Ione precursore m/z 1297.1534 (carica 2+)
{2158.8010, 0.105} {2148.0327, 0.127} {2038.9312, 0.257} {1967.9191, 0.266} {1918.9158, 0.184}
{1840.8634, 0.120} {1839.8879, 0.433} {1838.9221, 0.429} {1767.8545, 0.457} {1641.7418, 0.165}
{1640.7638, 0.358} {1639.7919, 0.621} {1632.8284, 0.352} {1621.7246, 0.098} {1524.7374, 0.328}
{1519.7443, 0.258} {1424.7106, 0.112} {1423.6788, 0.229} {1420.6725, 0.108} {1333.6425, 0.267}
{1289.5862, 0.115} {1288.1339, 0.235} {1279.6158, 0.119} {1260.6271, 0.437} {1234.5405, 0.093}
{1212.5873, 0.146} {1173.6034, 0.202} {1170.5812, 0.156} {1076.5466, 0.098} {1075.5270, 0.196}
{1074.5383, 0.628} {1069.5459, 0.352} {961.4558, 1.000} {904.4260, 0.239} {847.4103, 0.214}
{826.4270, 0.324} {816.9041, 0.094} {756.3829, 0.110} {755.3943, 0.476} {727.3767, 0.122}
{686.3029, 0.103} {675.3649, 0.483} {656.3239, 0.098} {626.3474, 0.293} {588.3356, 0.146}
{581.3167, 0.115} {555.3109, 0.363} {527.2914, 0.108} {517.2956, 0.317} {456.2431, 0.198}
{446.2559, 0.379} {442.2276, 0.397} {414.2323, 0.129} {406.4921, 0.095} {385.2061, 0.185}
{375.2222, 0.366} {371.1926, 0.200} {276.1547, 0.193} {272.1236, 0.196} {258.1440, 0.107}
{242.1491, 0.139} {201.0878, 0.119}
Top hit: AVAEALAEAKDTYSVIGGGDSAAAVEK
Confidence in the match: very high
Precursor mass error: +0.1 ppm; Intensity explained: 78%; Taxon: Bacillus atrophaeus; Measured neutral mass: 2592.292 Da; Order not shown by the fragments: A1-A3, G19-D20, E26-K27
Assigned peaks:
y2+	276.1547
y3+	375.2222
y4+	446.2559
y5+	517.2956
y6+	588.3356
y7+	675.3649
y9+	847.4103
y10+	904.4260
y11+	961.4558
y12+	1074.5383
y13+	1173.6034
y14+	1260.6271
y15+	1423.6788
y16+	1524.7374
y17+	1639.7919
y18+	1767.8545
y19+	1838.9221
y20+	1967.9191
y22++	1076.5466
b3+	242.1491
b4+	371.1926
b5+	442.2276
b6+	555.3109
b7+	626.3474
b8+	755.3943
b9+	826.4270
b11+	1069.5459
b12+	1170.5812
b13+	1333.6425
b14+	1420.6725
b15+	1519.7443
b16+	1632.8284
b20+	1918.9158
b23+	2148.0327
y2-H2O+	258.1440
a5+	414.2323
p-H2O++	1288.1339
internal AE	201.0878
internal AEA	272.1236
internal AEAL	385.2061

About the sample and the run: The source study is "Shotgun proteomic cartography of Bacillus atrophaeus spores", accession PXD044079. Biological source: Bacillus atrophaeus ATCC 9372. Digest: trypsin. Acquisition was done on Q Exactive HF.